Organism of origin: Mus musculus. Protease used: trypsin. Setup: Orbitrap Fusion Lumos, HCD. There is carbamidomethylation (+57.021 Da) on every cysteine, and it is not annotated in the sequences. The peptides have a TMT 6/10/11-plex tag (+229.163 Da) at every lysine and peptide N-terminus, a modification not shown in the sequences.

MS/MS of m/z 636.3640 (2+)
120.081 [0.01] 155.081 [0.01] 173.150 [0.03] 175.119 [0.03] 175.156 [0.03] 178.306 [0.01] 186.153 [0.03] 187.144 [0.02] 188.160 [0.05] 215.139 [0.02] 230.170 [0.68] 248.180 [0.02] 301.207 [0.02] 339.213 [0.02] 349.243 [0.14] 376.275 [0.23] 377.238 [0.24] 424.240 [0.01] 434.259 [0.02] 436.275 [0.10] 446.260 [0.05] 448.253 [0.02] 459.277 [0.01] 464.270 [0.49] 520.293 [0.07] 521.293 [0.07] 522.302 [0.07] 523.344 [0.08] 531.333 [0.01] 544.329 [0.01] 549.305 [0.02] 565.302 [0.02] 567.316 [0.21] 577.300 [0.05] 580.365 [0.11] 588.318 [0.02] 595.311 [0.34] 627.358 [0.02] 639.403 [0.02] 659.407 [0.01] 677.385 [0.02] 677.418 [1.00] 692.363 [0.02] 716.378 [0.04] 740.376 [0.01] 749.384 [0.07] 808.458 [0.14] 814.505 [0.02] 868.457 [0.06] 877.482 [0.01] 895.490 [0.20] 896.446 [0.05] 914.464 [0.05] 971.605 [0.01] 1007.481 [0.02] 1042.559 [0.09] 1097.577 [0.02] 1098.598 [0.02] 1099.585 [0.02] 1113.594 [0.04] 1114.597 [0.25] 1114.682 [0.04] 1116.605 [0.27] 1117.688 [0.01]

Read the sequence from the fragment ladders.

Converting the precursor at m/z 636.3640 (2+) to neutral mass gives 1270.713 Da.

y series, read from the C-terminus, starting from water plus a proton (19.018):
y1 376.275: +357.257 = K(+229.16)
y2 523.344: +147.069 = F
y3 580.365: +57.021 = G
y4 677.418: +97.053 = P
y5 808.458: +131.040 = M
y6 895.490: +87.032 = S
The whole peptide (MH+) lies 376.23 above the last y ion, matching F with the terminal +229.16

b ladder as read from the N-terminus, with a proton (1.007) as the base:
b1 377.238: +376.231 = F with the terminal +229.16
b2 464.270: +87.032 = S
b3 595.311: +131.041 = M
b4 692.363: +97.052 = P
b5 749.384: +57.021 = G
b6 896.446: +147.062 = F
Remainder from the last b ion to MH+ minus water: 357.26 = K(+229.16)

The assignment is FSMPGFK, and calculation gives its mass as 1270.715 Da.

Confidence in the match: high, 99%
Explained peaks: 376.275: y1, 523.344: y2, 580.365: y3, 677.418: y4, 339.213: y4 2+, 808.458: y5, 895.490: y6, 448.253: y6 2+, 377.238: b1, 464.270: b2, 595.311: b3, 692.363: b4, 749.384: b5, 896.446: b6, 659.407: y4-H2O, 877.482: y6-H2O, 446.260: b2-H2O, 577.300: b3-H2O, 349.243: a1, 436.275: a2, 567.316: a3, 868.457: a6, 627.358: precursor-H2O 2+, 155.081: int PG, 120.081: immonium F, 230.170: whole tag